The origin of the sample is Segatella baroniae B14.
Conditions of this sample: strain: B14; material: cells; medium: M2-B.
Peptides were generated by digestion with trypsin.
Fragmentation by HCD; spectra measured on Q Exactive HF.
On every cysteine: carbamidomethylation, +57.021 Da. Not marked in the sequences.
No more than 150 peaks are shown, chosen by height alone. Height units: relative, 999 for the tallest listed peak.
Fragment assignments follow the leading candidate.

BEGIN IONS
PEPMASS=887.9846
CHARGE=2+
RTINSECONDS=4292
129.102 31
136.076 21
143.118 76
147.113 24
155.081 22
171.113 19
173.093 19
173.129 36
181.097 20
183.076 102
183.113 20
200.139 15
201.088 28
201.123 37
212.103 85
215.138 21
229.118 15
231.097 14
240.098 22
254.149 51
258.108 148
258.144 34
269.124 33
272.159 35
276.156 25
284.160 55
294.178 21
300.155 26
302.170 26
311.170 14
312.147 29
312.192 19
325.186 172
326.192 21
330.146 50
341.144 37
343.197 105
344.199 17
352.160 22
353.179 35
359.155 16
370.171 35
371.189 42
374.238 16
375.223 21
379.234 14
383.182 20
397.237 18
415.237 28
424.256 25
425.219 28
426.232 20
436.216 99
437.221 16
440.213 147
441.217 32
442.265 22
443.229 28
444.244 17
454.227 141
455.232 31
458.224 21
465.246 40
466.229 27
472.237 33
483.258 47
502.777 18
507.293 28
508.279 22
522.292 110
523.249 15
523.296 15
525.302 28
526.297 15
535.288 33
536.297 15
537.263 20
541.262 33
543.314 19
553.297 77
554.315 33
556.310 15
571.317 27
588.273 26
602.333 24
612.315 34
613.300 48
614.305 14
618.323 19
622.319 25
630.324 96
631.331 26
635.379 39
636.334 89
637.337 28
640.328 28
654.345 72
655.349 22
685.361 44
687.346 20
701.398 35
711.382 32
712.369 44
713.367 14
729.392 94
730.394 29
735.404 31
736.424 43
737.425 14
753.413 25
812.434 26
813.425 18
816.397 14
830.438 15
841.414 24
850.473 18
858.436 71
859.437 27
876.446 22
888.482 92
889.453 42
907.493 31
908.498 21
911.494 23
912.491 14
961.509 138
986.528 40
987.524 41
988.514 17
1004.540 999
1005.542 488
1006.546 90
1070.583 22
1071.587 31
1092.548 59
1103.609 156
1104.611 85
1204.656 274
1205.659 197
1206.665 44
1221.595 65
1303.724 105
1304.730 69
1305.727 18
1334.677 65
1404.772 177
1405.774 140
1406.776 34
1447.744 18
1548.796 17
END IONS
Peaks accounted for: 147.11 (y1 +K); 276.16 (y2 +E); 375.22 (y3 +V); 522.29 (y4 +F); 635.38 (y5 +L); 736.42 (y6 +T); 850.47 (y7 +N); 907.49 (y8 +G); 1004.54 (y9 +P); 502.78 (y9^2); 1103.61 (y10 +V); 1204.66 (y11 +T); 1303.72 (y12 +V); 1404.77 (y13 +T); 201.09 (b2 +EA); 258.11 (b3 +G); 371.19 (b4 +I); 472.24 (b5 +T); 129.10 (y1-H2O); 258.14 (y2-H2O); 986.53 (y9-H2O); 183.08 (b2-H2O); 240.10 (b3-H2O); 353.18 (b4-H2O); 454.23 (b5-H2O); 553.30 (b6-H2O); 654.35 (b7-H2O); 753.41 (b8-H2O); 173.09 (a2); 343.20 (a4); 444.24 (a5); 143.12 (internal GI-CO); 155.08 (internal PG); 171.11 (internal GI); 173.13 (internal TV-CO); 183.11 (internal TV-H2O); 201.12 (internal TV); 215.14 (internal IT); 229.12 (internal VE); 254.15 (internal VPG); 269.12 (internal PGN); 272.16 (internal GIT); 284.16 (internal TVT-H2O); 302.17 (internal TVT); 370.17 (internal PGNT); 483.26 (internal PGNTL); 630.32 (internal PGNTLF); 344.20 (a4 iso1); 455.23 (b5-H2O iso1); 523.30 (y4 iso1); 631.33 (internal PGNTLF iso1); 655.35 (b7-H2O iso1); 737.43 (y6 iso1); 908.50 (y8 iso1); 987.52 (y9-H2O iso1); 1005.54 (y9 iso1); 1006.55 (y9 iso2); 1104.61 (y10 iso1); 1205.66 (y11 iso1); 1206.67 (y11 iso2); 1304.73 (y12 iso1); 1305.73 (y12 iso2); 1405.77 (y13 iso1); 1406.78 (y13 iso2)
Candidates, best first: {"EAGITVTVPGNTLFVEK": "very high, 99%"}
Mods: none | Elemental formula: C80H131N19O26 | Error: +1.9 ppm | Bonds covered: 15 of 16 | Organism: Segatella baroniae | Residues the ladder does not order: E1-A2
Probable second peptide in the scan: MPTIIEMPYNNVVQK (2+, m/z 888.95): 330.15 (b3); 374.24 (y3); 443.23 (b4); 685.36 (b6); 701.40 (y6); 816.40 (b7); 961.51 (y8); 1092.55 (y9); 1221.60 (y10); 1334.68 (y11)